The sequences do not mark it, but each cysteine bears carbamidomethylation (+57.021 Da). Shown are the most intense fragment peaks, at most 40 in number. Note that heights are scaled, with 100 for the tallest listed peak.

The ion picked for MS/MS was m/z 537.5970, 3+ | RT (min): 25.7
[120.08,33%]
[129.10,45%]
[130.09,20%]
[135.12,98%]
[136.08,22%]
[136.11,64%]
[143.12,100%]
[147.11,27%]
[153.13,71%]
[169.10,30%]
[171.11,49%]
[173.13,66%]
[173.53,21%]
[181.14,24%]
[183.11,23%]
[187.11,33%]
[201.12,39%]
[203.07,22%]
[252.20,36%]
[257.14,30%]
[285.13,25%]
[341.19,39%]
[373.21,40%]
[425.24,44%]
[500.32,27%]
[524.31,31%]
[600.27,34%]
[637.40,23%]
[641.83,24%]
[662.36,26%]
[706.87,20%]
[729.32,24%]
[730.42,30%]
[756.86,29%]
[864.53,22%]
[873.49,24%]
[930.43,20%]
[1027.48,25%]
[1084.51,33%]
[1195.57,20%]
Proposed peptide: AVEVQGPSLESGDHGK at M+1
ID confidence: low, 55%
Close rivals: AVEVQ(deam)GPSLESGDHGK (very low, 30%)
The 1 Da shift has two readings: isotope or deamidation.
From protein: Neuroblast differentiation-associated protein AHNAK (AHNAK, Q09666)
Location: 288-303
What each peak is (best match): 129.10 = y1-18, 130.09 = y1-17, 143.12 = a2, 147.11 = y1, 171.11 = b2, 187.11 = y2-17, 341.19 = y3, 600.27 = y6, 729.32 = y7

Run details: The sample was taken from Homo sapiens. The sample: strain: HCA2-hTert; material: primary fibroblasts; genotype: ATG5 knockout; treatment: heavy SILAC labeling (13C6 Arg, 13C6 Lys); time: 2 days of labeling; medium: SILAC MEM with 15% dialyzed FBS; setting: confluent quiescent culture. Protease for the digest: trypsin. The method of fragmentation was HCD.